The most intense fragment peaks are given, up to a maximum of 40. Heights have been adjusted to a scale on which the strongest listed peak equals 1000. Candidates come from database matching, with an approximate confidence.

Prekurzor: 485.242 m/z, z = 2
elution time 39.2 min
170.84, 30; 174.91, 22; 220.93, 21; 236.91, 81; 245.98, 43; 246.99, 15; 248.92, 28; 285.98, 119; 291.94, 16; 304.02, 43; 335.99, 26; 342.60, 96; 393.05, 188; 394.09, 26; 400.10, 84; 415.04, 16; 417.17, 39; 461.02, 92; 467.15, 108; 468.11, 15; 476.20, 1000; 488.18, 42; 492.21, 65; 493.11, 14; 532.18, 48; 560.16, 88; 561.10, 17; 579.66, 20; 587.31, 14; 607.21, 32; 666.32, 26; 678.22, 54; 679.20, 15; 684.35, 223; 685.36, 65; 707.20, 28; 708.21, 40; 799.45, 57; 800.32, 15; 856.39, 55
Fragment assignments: {"174.91": "y1 +R", "245.98": "y2 +A", "393.05": "y3 +F", "492.21": "y4 +V", "607.21": "y5 +D", "304.02": "y5^2+", "678.22": "y6 +A", "461.02": "b4-NH3", "560.16": "b5-NH3", "707.20": "b6-NH3", "476.20": "prec-H2O^2+", "394.09": "y3 isotope", "493.11": "y4 isotope", "561.10": "b5-NH3 isotope", "679.20": "y6 isotope"}
Sequence: QYADVFAR (confidence 0.99)
Mods: none; Formula: C44H64N12O13; Theoretical neutral mass: 968.4716 Da; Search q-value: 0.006; Observed mass: 968.469 Da; Order not shown by the fragments: Q1-Y2

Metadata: The sample under study is from Rhizobium cf. leguminosarum. Conditions of this sample: material: whole cell lysate; treatment: sulfoquinovose. Proteolytic enzyme: trypsin. Mass spectrometer: LTQ Orbitrap Elite. Fragmentation method: CID. The fragment scans are low resolution (about ±0.5 m/z).